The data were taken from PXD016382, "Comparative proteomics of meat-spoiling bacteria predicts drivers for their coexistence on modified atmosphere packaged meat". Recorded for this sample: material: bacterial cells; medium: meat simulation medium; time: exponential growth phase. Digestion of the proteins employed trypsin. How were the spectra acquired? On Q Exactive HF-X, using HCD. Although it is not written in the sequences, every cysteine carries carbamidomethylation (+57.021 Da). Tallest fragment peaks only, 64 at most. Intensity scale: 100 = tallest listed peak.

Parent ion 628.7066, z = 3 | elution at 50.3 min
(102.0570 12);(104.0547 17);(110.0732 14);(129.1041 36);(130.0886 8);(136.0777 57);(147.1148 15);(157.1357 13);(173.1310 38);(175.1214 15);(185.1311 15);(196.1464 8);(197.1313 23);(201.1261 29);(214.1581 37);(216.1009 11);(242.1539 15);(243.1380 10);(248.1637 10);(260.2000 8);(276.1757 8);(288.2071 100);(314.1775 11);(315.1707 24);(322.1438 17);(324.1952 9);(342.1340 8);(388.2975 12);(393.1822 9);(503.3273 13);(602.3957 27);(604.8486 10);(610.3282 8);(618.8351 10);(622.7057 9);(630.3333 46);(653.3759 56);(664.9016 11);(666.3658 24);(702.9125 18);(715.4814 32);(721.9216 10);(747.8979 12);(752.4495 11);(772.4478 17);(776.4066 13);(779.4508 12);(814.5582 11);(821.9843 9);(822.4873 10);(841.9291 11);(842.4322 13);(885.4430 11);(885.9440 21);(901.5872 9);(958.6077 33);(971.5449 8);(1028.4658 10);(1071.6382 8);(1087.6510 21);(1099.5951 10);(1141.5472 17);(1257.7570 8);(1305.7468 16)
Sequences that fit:
* QIVTNAGLEGSVIVDKLK	secure
Chemical formula: C83H146N22O27; Calculated monoisotopic mass: 1883.0728 Da; Matched intensity: 38%; Backbone bonds with an ion: 15 of 17; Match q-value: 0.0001; Protein match: Chaperonin GroEL (groL, A0A5F0MH59); Species: Carnobacterium divergens; Neutral mass: 1883.098 Da; Stretches of unproven order: Q1-I2, G7-L8
What each peak is: E immonium = 102.0570 | y1-H2O = 129.1041 | y1-NH3 = 130.0886 | y1 = 147.1148 | a2 = 214.1581 | b2 = 242.1539 | y2 = 260.2000 | internal VTN = 315.1707 | b3-NH3 = 324.1952 | y3 = 388.2975 | y4 = 503.3273 | y5 = 602.3957 | b6-NH3 = 610.3282 | prec-H2O(3+) = 622.7057 | y13(2+) = 664.9016 | b7-H2O = 666.3658 | y6 = 715.4814 | y14(2+) = 721.9216 | y15(2+) = 772.4478 | b8-H2O = 779.4508 | y7 = 814.5582 | y16(2+) = 821.9843 | y16(2+) iso1 = 822.4873 | y8 = 901.5872 | y9 = 958.6077 | y10 = 1087.6510 | y12 = 1257.7570
Likely co-fragmented peptide: TGYAIEYDVVVPHQLRPSLETK (4+), giving y2 = 248.1637 | b3 = 322.1438 | b4 = 393.1822 | y9 = 1071.6382 | y11 = 1305.7468